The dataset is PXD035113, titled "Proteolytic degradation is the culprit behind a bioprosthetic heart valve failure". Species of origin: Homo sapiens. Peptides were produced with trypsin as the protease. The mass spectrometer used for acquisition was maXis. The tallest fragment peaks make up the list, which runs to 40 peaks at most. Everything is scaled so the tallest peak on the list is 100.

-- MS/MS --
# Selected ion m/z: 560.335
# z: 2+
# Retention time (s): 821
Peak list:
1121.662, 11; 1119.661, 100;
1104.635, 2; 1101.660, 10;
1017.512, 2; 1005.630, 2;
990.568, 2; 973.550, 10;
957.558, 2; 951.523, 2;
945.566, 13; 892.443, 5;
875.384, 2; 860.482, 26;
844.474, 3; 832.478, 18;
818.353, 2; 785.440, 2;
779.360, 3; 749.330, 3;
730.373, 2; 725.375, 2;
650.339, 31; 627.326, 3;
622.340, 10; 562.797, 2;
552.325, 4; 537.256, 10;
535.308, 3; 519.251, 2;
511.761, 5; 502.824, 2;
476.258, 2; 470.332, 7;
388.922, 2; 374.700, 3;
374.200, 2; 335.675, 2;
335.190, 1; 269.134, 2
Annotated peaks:
269.134,b4++
374.200,b6++
470.332,y4
502.824,y8++
519.251,b4-H2O
537.256,b4
622.340,a5
650.339,b5
730.373,b6-NH3
832.478,a7
860.482,b7
945.566,a8
973.550,b8
1119.661,p
Peptide matches:
1. DRQHLPLIK	0.99
Theoretical neutral mass: 1118.6560 Da
Bond coverage: 6 of 8
Protein's organism: Homo sapiens
Neutral mass: 1118.655 Da
Residues the ladder does not order: R2-H4